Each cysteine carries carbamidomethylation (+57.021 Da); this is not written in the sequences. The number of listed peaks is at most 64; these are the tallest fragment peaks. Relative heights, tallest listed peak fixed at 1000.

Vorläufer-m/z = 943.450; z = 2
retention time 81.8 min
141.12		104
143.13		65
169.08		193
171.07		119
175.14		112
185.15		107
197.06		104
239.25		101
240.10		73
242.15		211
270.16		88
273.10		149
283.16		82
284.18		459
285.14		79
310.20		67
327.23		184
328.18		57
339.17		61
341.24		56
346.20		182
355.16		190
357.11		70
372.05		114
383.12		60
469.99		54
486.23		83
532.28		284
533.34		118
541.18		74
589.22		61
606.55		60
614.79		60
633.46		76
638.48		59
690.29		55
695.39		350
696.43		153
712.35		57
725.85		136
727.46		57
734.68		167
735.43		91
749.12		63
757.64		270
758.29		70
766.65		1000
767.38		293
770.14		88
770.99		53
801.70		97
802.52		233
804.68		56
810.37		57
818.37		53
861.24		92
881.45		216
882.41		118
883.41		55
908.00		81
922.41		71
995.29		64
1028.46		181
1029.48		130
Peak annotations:
mz,ion
766.65,y(13)++
284.18,b(3)
695.39,y(6)
532.28,y(5)
881.45,y(7)
355.16,b(4)
327.23,a(4)
346.20,y(3)
1028.46,y(8)
696.43,y(6) 13C
1029.48,y(8) 13C
171.07,b(2)
882.41,y(7) 13C
533.34,y(5) 13C
175.14,y(1)
143.13,a(2)
Interpretation: LGIAPATSM(+15.99)FWYGEGNR (99%)
Modified residues: oxidation on M9 | Elemental formula: C85H124N22O25S | Theoretical neutral mass: 1884.8829 Da

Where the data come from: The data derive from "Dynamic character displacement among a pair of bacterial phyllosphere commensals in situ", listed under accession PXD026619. The study's record names Rhizobium sp. Leaf68 and Sphingomonas sp. Leaf257. The peptides result from digestion with trypsin. Instrument = Orbitrap Fusion; fragmentation = HCD. Low-resolution MS/MS; allow 0.5 m/z on fragment masses.